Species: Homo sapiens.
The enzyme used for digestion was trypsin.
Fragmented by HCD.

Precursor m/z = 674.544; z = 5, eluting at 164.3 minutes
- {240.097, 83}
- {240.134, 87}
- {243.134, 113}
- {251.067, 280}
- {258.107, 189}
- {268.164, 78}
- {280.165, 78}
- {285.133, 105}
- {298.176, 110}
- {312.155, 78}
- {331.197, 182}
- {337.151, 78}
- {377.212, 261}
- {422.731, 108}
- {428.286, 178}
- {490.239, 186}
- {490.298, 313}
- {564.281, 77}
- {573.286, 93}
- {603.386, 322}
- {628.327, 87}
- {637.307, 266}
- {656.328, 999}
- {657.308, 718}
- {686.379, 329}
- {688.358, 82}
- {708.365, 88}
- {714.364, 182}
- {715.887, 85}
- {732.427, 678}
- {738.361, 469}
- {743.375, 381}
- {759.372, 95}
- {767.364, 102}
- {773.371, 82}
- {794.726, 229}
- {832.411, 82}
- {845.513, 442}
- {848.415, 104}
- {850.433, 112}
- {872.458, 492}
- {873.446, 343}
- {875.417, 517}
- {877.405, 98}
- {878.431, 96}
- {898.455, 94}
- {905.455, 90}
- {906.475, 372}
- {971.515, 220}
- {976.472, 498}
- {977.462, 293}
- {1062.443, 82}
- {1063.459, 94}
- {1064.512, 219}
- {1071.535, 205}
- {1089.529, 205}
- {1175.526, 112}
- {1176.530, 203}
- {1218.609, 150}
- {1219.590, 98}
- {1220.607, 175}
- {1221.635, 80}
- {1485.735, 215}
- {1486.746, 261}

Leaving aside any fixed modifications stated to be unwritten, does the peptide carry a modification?
No modifications to list.

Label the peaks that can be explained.
mz,ion
490.239,y3
637.307,y4
738.361,y5
875.417,y6
976.472,y7
1089.529,y8
1218.609,y9
1485.735,y12
743.375,y12²⁺
850.433,y14²⁺
714.364,y18³⁺
573.286,b5
686.379,b6
872.458,b7
971.515,b8
1071.535,y8-H2O
905.455,y15-H2O²⁺
312.155,b3-H2O
268.164,VPA internal
656.328,PESKDV internal
1486.746,y12+i

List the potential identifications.
VTEKDIWVQEPESKDVPAVEITHTFWER (prob. 0.99)

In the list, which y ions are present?
y3, y4, y5, y6, y7, y8, y9, y12, y14 and y18.

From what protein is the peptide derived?
Amine oxidase [flavin-containing] A (MAOA, P21397), residues 466 to 493.